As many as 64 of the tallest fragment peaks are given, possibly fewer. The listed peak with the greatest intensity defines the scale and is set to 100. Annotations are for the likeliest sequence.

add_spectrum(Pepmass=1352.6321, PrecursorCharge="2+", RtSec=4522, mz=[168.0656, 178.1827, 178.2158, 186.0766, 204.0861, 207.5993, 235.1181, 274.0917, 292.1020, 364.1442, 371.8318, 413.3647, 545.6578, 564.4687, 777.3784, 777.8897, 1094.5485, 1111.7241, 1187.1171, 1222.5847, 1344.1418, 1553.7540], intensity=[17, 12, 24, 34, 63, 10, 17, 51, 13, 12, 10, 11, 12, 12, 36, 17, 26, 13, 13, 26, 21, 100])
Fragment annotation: y14 = 1553.7540, y14^2 = 777.3784, y11 = 1222.5847, y10 = 1094.5485, int(PH) = 235.1181, b3 = 364.1442
Best candidate: YEAC[+57.0215]LSLEGQPPHQGQC[+57.0215]VAFVTGR
P(correct): 60%
Could also be: none

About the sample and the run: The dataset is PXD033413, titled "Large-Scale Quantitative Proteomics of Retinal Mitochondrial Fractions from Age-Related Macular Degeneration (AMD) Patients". The sample was obtained from Homo sapiens. Sample details: material: retinal pigment epithelium, organelle-enriched fraction; clinical group: early AMD (Minnesota Grading System stage 2). The proteins were cleaved with trypsin. Instrument for these spectra: Orbitrap Fusion Lumos.